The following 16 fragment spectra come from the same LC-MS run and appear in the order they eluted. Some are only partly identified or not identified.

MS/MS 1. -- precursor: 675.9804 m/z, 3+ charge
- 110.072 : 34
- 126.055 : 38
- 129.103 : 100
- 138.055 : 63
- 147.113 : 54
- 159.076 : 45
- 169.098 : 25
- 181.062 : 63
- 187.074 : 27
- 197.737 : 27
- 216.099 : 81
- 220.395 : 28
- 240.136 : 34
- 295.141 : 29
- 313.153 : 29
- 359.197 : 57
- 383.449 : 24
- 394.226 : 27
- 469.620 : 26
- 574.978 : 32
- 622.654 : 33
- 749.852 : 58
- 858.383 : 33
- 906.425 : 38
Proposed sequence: SQPSQPSDHHETPPAAPDK
Estimated probability: 90%
Also possible: none
Fragment annotation:
  110.072 Imm-H
  129.103 y1-H2O
  147.113 y1
  216.099 b2
  240.136 int PAA
  295.141 b3-H2O
  313.153 b3
  359.197 y3
  749.852 y14++

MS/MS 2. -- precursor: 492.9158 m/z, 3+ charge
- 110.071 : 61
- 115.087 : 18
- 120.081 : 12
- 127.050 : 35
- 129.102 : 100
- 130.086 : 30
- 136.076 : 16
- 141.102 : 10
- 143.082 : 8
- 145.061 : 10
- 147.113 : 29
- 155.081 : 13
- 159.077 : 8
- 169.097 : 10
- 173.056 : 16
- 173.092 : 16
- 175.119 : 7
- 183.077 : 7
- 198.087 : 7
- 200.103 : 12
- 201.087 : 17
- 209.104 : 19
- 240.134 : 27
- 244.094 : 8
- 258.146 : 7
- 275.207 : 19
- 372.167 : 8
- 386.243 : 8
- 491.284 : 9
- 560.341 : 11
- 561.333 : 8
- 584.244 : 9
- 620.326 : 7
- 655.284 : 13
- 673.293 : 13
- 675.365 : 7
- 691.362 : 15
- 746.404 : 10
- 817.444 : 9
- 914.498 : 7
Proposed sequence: AHYETALAESEKK
Estimated probability: 99%
Also possible: none
Fragment annotation:
  110.071 Imm-H
  129.102 y1-H2O
  130.086 y1-NH3
  136.076 Imm-Y
  147.113 y1
  209.104 b2
  275.207 y2
  372.167 b3
  386.243 y3-H2O
  491.284 y4
  584.244 b5-H2O
  620.326 y5
  655.284 b6-H2O
  673.293 b6
  691.362 y6

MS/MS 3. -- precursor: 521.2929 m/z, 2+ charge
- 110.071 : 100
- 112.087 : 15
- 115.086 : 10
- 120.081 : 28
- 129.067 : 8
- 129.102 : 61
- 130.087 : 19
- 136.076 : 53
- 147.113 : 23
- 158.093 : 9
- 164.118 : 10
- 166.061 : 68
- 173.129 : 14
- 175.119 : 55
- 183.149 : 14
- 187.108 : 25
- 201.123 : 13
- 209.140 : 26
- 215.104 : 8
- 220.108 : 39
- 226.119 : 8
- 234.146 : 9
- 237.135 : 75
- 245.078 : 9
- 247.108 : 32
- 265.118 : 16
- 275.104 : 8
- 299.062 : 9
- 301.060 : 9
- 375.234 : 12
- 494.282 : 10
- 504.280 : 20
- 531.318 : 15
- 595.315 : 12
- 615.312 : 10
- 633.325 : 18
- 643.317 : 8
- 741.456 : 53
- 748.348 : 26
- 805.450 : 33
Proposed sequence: VHPISTM(+15.99)LK
Estimated probability: 45%
Also possible: VHPISTM(+15.99)IK (45%)
Mass alone cannot separate the I and L versions.
Fragment annotation (best match):
  110.071 Imm-H
  129.102 y1-H2O
  130.087 y1-NH3
  147.113 y1
  209.140 a2
  237.135 b2
  595.315 y5
  741.456 y7-CH4SO
  805.450 y7

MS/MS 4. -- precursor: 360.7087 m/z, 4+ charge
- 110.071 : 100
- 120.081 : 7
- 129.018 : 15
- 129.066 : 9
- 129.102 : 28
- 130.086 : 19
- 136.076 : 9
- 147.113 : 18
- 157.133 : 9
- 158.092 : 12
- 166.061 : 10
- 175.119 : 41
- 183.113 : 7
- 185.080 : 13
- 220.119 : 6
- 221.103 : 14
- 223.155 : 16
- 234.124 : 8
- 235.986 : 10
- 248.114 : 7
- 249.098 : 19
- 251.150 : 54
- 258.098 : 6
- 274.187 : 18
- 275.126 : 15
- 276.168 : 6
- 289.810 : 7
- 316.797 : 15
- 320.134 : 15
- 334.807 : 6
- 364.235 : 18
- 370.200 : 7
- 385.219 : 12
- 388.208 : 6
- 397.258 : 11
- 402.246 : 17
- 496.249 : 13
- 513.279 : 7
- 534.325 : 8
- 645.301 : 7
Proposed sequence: IQHALETIHHLK
Estimated probability: 90%
Also possible: none
Fragment annotation:
  110.071 Imm-H
  129.102 y1-H2O
  130.086 y1-NH3
  147.113 y1
  388.208 b7-H2O++
  397.258 y3
  513.279 b9-H2O++
  534.325 y4

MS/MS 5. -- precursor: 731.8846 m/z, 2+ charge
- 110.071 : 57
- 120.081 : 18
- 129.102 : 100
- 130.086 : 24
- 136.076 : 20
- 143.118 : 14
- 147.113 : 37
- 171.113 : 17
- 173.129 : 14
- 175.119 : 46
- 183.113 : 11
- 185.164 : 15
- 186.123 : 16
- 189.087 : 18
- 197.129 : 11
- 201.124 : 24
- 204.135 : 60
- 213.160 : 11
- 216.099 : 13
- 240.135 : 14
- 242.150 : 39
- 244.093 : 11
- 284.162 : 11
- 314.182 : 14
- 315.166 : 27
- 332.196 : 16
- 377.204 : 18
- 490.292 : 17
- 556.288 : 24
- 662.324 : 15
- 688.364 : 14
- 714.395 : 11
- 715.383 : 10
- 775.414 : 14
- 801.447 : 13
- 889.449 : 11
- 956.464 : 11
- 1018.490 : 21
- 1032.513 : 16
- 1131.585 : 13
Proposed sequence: KGSNFQLNELQGK
Estimated probability: 99%
Also possible: none
Fragment annotation:
  120.081 Imm-F
  129.102 y1-H2O
  130.086 y1-NH3
  147.113 y1
  186.123 b2
  204.135 y2
  314.182 y3-H2O
  315.166 y3-NH3
  332.196 y3
  662.324 b6
  688.364 y6
  775.414 b7
  801.447 y7
  889.449 b8
  1018.490 b9
  1131.585 b10

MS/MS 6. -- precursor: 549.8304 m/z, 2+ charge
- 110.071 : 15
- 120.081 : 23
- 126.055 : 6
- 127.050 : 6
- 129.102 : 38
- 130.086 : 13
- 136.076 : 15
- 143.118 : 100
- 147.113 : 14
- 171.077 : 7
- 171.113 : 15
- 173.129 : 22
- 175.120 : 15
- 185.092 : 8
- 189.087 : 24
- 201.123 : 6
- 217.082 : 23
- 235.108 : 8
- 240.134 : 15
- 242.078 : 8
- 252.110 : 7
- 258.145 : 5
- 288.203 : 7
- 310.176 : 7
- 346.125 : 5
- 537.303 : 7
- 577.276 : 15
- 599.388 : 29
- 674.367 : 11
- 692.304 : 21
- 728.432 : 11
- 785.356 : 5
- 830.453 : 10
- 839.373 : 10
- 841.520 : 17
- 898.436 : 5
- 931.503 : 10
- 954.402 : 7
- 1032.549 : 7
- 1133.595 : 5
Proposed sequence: EKLEPITLR
Estimated probability: 98%
Also possible: none
Fragment annotation:
  175.120 y1
  240.134 b2-H2O
  258.145 b2
  288.203 y2
  599.388 y5
  728.432 y6
  841.520 y7
Apparently also in the isolation window: GSDFDC(+57.02)ELR, charge 2, m/z 549.73; its peaks: y4 577.276, y5 692.304, y6 839.373, y7 954.402

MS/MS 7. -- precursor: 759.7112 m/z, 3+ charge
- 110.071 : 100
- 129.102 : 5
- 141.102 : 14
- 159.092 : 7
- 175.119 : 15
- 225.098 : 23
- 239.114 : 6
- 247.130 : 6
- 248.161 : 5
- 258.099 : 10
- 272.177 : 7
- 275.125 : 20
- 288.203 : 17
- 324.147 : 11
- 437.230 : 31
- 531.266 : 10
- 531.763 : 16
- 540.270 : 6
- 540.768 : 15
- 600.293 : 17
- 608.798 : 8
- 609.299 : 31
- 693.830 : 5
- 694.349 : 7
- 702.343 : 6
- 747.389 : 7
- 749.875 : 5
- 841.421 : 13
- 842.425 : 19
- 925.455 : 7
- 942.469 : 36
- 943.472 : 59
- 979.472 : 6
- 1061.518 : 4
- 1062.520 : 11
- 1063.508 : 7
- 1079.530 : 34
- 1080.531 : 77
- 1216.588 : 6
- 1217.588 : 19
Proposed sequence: HSPGVVTSPGEHIMTPDSSITK
Estimated probability: 60%
Also possible: none
Fragment annotation:
  110.071 Imm-H
  129.102 y1-H2O
  225.098 b2
  248.161 y2
  747.389 y7
  979.472 y9
  1061.518 y21-H2O++

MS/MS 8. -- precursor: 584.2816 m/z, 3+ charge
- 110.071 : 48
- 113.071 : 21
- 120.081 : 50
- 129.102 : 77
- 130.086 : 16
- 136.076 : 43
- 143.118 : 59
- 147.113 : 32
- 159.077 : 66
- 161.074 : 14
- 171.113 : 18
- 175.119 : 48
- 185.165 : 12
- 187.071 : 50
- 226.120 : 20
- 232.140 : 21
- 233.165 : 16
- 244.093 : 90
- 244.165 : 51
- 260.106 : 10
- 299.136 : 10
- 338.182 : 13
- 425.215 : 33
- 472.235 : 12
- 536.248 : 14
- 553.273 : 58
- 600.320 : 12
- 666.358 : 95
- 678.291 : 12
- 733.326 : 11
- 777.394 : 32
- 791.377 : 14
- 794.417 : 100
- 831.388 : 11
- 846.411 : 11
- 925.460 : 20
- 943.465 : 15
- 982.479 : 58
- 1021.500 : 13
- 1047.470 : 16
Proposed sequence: AVDGITFSEGDKSPDGR
Estimated probability: 90%
Also possible: none
Fragment annotation:
  120.081 Imm-F
  143.118 a2
  171.113 b2
  175.119 y1
  232.140 y2
  831.388 y8
  1047.470 y10
Apparently also in the isolation window: DAGMQLQSYR, charge 2, m/z 584.77; its peaks: b2 187.071, b3 244.093, y2 338.182, y3 425.215, y4 553.273, y5 666.358, y6 794.417, y7 925.460, y8 982.479

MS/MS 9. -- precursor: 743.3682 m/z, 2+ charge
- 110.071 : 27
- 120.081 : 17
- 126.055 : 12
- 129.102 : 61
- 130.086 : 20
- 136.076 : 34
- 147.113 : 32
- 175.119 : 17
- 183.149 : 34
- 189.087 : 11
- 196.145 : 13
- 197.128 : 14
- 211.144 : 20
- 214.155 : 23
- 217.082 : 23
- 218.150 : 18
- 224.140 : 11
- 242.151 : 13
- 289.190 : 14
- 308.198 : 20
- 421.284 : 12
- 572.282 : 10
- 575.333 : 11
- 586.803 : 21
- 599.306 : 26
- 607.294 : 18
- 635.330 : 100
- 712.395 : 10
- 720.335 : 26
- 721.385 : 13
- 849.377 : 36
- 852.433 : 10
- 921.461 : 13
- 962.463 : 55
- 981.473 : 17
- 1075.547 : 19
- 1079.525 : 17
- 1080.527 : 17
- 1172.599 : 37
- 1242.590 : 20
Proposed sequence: TDPPIIEGNMEAAK
Estimated probability: 99%
Also possible: none
Fragment annotation:
  129.102 y1-H2O
  130.086 y1-NH3
  147.113 y1
  183.149 int PI-CO
  189.087 a2
  211.144 int PI
  217.082 b2
  218.150 y2
  289.190 y3
  308.198 int PPI
  421.284 int PPII
  586.803 y11++
  635.330 y12++
  720.335 y7
  849.377 y8
  962.463 y9
  1075.547 y10
  1172.599 y11
Apparently also in the isolation window: QLYSANTVGNFNR, charge 2, m/z 742.37; its peaks: y1 175.119, b2 242.151, y5 607.294, y8 921.461, y10 1079.525, y11 1242.590

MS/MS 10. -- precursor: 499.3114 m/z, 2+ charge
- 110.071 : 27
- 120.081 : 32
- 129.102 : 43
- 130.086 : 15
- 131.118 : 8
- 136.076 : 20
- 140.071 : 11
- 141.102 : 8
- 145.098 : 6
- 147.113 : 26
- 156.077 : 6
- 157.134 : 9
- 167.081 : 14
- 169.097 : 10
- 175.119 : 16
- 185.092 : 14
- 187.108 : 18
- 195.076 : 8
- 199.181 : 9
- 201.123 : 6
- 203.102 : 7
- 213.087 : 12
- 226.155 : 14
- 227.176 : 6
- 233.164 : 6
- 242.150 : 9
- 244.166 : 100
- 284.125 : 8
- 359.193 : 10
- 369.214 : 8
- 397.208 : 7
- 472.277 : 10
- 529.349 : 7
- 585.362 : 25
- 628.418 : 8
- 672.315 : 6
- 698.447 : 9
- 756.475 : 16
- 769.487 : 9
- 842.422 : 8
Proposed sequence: LQQVLAGLR
Estimated probability: 90%
Also possible: none
Fragment annotation:
  175.119 y1
  242.150 b2
  529.349 y5
  628.418 y6
  756.475 y7

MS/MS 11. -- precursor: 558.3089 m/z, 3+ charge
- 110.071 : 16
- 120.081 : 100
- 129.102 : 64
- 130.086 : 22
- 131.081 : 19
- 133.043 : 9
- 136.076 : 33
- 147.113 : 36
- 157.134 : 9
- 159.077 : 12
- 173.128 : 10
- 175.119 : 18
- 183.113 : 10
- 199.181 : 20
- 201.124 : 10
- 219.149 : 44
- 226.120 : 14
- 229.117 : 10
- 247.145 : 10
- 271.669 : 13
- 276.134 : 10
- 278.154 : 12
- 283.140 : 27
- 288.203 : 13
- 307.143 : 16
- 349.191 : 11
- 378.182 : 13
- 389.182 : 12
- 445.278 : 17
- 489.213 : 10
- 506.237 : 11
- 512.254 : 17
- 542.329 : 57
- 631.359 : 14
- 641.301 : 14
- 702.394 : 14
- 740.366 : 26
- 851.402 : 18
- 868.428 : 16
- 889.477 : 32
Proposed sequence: MKPQYLEQLPGQLK
Estimated probability: 60%
Also possible: none
Fragment annotation:
  129.102 y1-H2O
  130.086 y1-NH3
  136.076 Imm-Y
  147.113 y1
  271.669 y5++
  283.140 int PGQ
  389.182 int PQY
  445.278 y4
  542.329 y5
Apparently also in the isolation window: VFQVEYAMK, charge 2, m/z 557.78; its peaks: b2 247.145, y2 278.154, y3 349.191, y4 512.254, y5 641.301, y6 740.366, y7 868.428

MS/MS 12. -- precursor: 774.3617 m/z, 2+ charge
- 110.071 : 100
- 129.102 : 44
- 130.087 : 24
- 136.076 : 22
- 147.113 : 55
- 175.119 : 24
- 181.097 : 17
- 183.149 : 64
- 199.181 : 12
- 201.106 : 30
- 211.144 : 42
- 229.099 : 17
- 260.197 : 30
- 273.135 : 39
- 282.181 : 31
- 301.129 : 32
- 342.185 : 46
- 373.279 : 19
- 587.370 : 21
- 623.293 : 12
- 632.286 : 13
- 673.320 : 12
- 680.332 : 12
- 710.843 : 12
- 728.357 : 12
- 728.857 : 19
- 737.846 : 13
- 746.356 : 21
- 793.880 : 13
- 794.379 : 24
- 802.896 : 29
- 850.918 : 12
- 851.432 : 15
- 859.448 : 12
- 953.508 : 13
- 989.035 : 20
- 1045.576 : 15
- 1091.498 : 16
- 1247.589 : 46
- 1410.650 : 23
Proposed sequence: HYGVNC(+57.02)DDWLLR
Estimated probability: 90%
Also possible: none
Fragment annotation:
  110.071 Imm-H
  136.076 Imm-Y
  175.119 y1
  273.135 a2
  301.129 b2
  587.370 y4
  1091.498 y8
  1247.589 y10
  1410.650 y11

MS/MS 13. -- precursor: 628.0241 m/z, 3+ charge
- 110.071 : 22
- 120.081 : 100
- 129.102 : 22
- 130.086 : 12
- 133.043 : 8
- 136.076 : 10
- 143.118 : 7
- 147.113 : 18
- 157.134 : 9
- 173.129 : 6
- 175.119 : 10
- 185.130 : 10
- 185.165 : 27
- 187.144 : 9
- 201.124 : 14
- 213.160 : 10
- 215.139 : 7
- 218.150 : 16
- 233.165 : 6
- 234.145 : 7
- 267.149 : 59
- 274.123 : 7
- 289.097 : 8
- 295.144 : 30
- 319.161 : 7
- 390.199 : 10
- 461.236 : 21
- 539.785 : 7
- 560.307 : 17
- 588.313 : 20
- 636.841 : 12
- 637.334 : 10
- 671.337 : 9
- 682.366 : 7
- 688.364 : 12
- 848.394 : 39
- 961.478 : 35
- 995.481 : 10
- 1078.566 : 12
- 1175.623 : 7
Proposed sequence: ALIAQLPPPAIDHEQLR
Estimated probability: 90%
Also possible: none
Fragment annotation:
  110.071 Imm-H
  157.134 a2
  175.119 y1
  185.130 b2
  390.199 y6-H2O++
  539.785 y9++
  588.313 y10++
  636.841 y11++
  682.366 y5
  1078.566 y9
  1175.623 y10

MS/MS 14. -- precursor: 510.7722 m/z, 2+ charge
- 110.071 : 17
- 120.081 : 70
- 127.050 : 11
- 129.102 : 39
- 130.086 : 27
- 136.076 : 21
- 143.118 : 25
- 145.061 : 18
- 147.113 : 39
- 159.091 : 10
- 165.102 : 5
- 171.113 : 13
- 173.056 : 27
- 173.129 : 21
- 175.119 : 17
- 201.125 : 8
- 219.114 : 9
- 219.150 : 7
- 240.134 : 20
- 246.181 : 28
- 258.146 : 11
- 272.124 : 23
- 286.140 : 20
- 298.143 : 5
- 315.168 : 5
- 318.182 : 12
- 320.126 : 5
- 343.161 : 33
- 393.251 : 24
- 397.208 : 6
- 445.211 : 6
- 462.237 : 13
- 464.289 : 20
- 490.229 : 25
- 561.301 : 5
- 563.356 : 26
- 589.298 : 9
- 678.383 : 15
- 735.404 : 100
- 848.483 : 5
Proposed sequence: DGLGDVAFVK
Estimated probability: 99%
Also possible: none
Fragment annotation:
  120.081 Imm-F
  129.102 y1-H2O
  130.086 y1-NH3
  143.118 int GL-CO
  145.061 a2
  147.113 y1
  171.113 int GL
  173.056 b2
  219.114 int AF
  246.181 y2
  258.146 a3
  272.124 int GDV
  286.140 b3
  315.168 a4
  318.182 int VAF
  343.161 b4
  393.251 y3
  464.289 y4
  563.356 y5
  678.383 y6
  735.404 y7
  848.483 y8

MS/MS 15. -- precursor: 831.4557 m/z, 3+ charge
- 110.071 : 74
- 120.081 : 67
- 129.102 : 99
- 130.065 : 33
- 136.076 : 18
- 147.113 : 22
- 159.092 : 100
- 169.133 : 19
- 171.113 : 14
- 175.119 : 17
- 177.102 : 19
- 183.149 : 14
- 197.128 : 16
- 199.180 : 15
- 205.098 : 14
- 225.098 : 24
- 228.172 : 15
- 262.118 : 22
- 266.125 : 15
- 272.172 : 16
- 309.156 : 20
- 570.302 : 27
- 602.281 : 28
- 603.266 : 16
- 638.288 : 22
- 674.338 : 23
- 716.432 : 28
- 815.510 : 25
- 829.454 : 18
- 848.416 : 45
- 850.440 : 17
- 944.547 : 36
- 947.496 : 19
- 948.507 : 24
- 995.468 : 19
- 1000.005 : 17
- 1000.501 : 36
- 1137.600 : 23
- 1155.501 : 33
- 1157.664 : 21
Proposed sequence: VKPVFEEPPNPTNVEVSLQQLK
Estimated probability: 90%
Also possible: none
Fragment annotation:
  120.081 Imm-F
  129.102 y1-H2O
  147.113 y1
  228.172 b2
  309.156 int PPN
  716.432 y6
  815.510 y7
  829.454 b7
  944.547 y8
  1137.600 b10
  1157.664 y10

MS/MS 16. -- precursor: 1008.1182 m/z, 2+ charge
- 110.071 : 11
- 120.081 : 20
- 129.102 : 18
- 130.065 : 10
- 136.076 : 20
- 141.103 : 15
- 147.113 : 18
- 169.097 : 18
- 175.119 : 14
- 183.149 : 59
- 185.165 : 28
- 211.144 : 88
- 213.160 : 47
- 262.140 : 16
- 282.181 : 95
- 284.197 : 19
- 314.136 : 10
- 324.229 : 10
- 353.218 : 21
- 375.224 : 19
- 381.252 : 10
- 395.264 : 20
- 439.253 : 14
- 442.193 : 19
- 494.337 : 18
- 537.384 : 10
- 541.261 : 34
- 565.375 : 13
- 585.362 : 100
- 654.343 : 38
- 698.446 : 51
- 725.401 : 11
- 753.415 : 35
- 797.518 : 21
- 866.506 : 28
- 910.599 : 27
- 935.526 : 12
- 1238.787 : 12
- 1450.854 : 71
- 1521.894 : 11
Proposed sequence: LVAPLAPDTQVLVLPLLDK
Estimated probability: 90%
Also possible: none
Fragment annotation:
  129.102 y1-H2O
  141.103 int AP-CO
  147.113 y1
  169.097 int AP
  183.149 int PL-CO
  185.165 a2
  211.144 int PL
  213.160 b2
  262.140 y2
  282.181 int APL
  284.197 b3
  314.136 int PDT
  324.229 int LPL
  353.218 int APLA
  375.224 y3
  381.252 b4
  439.253 int PLLD
  442.193 int PDTQ
  494.337 b5
  541.261 int PDTQV
  565.375 b6
  585.362 y5
  654.343 int PDTQVL
  698.446 y6
  797.518 y7
  910.599 y8
  1450.854 y13
  1521.894 y14

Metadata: Species sampled: Oryctolagus cuniculus. Brain-derived extracellular vesicles were isolated from young rabbits with tuberculous meningitis (Mycobacterium tuberculosis infection) and from age-matched uninfected controls. Label-free proteomics compared the EV protein content between infected and uninfected animals, with 5 animals per group. Experimental condition: material: brain-derived extracellular vesicles. The proteins had been digested by trypsin. MS/MS acquired on Orbitrap Exploris 240.